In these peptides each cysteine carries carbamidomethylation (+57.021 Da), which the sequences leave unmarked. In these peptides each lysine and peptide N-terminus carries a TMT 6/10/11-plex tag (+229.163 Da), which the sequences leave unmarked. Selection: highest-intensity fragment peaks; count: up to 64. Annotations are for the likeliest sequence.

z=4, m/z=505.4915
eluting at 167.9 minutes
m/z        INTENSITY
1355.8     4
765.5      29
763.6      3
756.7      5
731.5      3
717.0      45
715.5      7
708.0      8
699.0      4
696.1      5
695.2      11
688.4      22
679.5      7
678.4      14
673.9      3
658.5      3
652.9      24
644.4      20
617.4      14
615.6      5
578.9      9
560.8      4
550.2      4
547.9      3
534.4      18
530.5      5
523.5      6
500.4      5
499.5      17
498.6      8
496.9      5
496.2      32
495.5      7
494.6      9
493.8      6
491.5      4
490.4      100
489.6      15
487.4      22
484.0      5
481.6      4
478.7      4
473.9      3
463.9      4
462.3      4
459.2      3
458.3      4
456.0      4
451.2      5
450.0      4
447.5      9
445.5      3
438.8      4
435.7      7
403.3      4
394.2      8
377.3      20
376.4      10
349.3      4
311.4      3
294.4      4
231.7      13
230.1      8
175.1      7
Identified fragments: 175.1 (y1+) | 403.3 (y3+) | 534.4 (y4+) | 560.8 (y9++) | 617.4 (y10++) | 652.9 (y11++) | 688.4 (y12++) | 717.0 (y13++) | 765.5 (y14++) | 377.3 (b1+) | 490.4 (b2+) | 644.4 (b4+) | 715.5 (b5+) | 349.3 (a1+) | 491.5 (b2+ isotope)
Candidates, best first:
1. FIPGAALNSMTDMLDR with a calcium ion in place of two protons (+37.947 Da) (unlocalised) (confidence 0.90)
Protein match: Isoleucine--tRNA ligase, mitochondrial (Iars2, Q8BIJ6); Species: Mus musculus

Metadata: organism=Mus musculus. Peptides were generated by digestion with trypsin. Run on Orbitrap Fusion, fragmented with CID. MS2 resolution: low (0.5 m/z tolerance).